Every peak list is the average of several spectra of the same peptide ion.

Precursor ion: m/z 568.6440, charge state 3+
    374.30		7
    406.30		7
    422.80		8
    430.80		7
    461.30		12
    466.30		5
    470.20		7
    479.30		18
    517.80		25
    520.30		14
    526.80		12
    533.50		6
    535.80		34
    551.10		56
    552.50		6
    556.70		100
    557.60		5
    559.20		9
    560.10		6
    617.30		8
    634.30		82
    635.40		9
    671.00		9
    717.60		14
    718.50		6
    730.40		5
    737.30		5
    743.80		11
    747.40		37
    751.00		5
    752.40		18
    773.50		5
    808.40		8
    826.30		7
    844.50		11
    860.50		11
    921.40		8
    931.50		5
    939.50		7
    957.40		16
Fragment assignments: {"y7(2+)": 374.30, "y4": 406.30, "b9(2+)": 422.80, "y8(2+)": 430.80, "y9(2+)": 466.30, "b10(2+)": 479.30, "y5": 520.30, "b11-H2O(2+)": 526.80, "b11(2+)": 535.80, "y6-NH3": 617.30, "y6": 634.30, "y6 13C": 635.40, "y7-NH3": 730.40, "y7": 747.40, "b15(2+)": 751.00, "y15(2+)": 752.40, "b8": 773.50, "b9": 844.50, "y8": 860.50, "y9": 931.50}
Ranking:
1. VTTSASIIAILNNDSGK	0.90
Modifications: none
Elemental formula: C72H126N20O27
Calculated mass: 1702.9101 Da
Intensity explained: 49%
Protein: Fatty acid synthase subunit beta (fas1, Q9UUG0)
Residues: 1380-1396
Taxon: Schizosaccharomyces pombe
Residues whose order the peaks leave open: V1-T2, T3-I8, D14-S15, G16-K17

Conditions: The sample was sourced from Schizosaccharomyces pombe. Fragmented using CID. The fragment scans are low resolution (about ±0.5 m/z).